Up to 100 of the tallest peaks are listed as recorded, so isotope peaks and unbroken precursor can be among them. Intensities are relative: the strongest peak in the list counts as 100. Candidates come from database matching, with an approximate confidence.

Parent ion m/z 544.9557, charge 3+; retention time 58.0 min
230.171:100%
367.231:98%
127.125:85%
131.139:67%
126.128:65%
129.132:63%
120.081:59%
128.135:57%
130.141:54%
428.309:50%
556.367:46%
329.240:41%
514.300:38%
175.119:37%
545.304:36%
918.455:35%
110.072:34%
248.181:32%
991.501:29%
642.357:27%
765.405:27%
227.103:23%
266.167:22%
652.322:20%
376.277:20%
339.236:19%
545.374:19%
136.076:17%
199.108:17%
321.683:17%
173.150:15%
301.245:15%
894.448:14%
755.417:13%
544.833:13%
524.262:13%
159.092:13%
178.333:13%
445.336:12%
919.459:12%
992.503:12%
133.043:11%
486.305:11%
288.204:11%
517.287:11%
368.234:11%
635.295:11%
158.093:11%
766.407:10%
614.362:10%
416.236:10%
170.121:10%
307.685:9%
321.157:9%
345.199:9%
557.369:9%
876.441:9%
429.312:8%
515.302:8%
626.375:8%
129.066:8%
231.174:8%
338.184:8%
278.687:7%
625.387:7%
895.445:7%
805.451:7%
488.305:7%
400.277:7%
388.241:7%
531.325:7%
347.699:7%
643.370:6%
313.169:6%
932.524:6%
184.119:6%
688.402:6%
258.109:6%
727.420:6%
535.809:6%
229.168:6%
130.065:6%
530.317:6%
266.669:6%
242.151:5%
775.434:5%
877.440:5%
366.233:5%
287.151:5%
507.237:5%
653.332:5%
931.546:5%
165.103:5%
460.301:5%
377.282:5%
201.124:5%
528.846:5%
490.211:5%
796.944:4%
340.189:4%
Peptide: [+229.1629]-HFQPEIQWYR (99%)
Elemental formula: C75[13C]4H110N19[15N]O18
Theoretical neutral mass: 1631.8412 Da
Precursor error: +2.5 ppm
Bonds covered: 9 of 9
From protein: Myomesin-1 (MYOM1, P52179)
Residues: 436-445
Order taken from the database: none
Annotation:
immonium H 110.072
immonium F 120.081
tag reporter 126.128
tag reporter 127.125
tag reporter 128.135
tag reporter 129.132
tag reporter 130.141
tag reporter 131.139
immonium Y 136.076
y1-NH3 158.093
immonium W 159.092
y1 175.119
b1^2+ 184.119
PE-CO internal 199.108
PE internal 227.103
cleaved tag 230.171
cleaved tag M+1 231.174
IQ internal 242.151
b3-NH3^2+ 313.169
y2-NH3 321.157
b3^2+ 321.683
y2 338.184
a1 339.236
PEI internal 340.189
b1 367.231
b1 M+1 368.234
a2 486.305
y3-NH3 507.237
b2 514.300
b2 M+1 515.302
y3 524.262
a3 614.362
y4-NH3 635.295
b3 642.357
y4 652.322
y5 765.405
y5 M+1 766.407
y6-H2O 876.441
y6-H2O M+1 877.440
y6 894.448
y6 M+1 895.445
y7 991.501
y7 M+1 992.503

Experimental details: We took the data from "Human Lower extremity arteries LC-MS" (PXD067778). The sample was sourced from Homo sapiens. The proteins were cleaved with trypsin. Instrument used: TripleTOF 5600. Fragmentation used: HCD.